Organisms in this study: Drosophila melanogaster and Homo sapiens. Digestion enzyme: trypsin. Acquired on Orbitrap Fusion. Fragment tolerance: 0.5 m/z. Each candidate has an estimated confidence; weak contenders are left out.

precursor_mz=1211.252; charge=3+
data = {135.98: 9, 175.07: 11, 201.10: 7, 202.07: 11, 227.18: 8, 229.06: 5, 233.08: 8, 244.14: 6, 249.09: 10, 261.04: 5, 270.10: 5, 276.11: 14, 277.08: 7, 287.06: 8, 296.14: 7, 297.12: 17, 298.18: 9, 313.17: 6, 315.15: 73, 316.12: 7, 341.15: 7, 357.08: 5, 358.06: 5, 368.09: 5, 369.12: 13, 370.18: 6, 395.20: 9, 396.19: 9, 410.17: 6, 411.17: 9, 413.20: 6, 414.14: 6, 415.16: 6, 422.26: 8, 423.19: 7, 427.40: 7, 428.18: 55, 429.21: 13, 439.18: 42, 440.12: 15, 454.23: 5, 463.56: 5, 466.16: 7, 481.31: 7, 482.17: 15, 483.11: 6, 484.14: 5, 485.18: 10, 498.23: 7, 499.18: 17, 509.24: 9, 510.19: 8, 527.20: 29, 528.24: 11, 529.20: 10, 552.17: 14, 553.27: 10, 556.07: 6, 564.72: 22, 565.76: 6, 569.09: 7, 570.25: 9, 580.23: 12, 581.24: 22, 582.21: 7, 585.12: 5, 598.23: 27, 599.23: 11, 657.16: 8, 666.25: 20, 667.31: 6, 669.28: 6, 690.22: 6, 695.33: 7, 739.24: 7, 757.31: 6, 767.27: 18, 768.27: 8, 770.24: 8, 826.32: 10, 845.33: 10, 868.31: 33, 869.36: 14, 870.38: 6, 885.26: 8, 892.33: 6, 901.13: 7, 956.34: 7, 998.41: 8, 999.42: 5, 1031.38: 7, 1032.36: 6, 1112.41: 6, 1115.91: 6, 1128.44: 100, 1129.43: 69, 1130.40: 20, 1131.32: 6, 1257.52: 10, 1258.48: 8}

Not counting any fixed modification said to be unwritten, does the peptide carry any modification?
No, none.

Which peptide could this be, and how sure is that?
NSLLVAPMPTASTAQIMGNNESFEPYTTNIYTR (99%)

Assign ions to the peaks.
135.98 [Y immonium], 175.07 [y(1)], 202.07 [b(2)], 276.11 [y(2)], 287.06 [a(3)], 297.12 [b(3)-H2O], 315.15 [b(3)], 410.17 [b(4)-H2O], 411.17 [b(4)-NH3], 428.18 [b(4)], 429.21 [b(4) isotope], 439.18 [y(3)], 440.12 [y(3) isotope], 499.18 [a(5)], 509.24 [b(5)-H2O], 527.20 [b(5)], 528.24 [b(5) isotope], 552.17 [y(4)], 564.72 [y(9) 2+], 570.25 [a(6)], 580.23 [b(6)-H2O], 581.24 [b(6)-NH3], 582.21 [b(6)-NH3 isotope], 598.23 [b(6)], 599.23 [b(6) isotope], 666.25 [y(5)], 695.33 [b(7)], 767.27 [y(6)], 768.27 [y(6) isotope], 826.32 [b(8)], 868.31 [y(7)], 869.36 [y(7) isotope], 892.33 [b(18) 2+], 1031.38 [y(8)], 1032.36 [y(8) isotope], 1128.44 [y(9)], 1129.43 [y(9) isotope], 1257.52 [y(10)], 1258.48 [y(10) isotope]

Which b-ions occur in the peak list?
b2, b3, b4, b5, b6, b7, b8 and b18.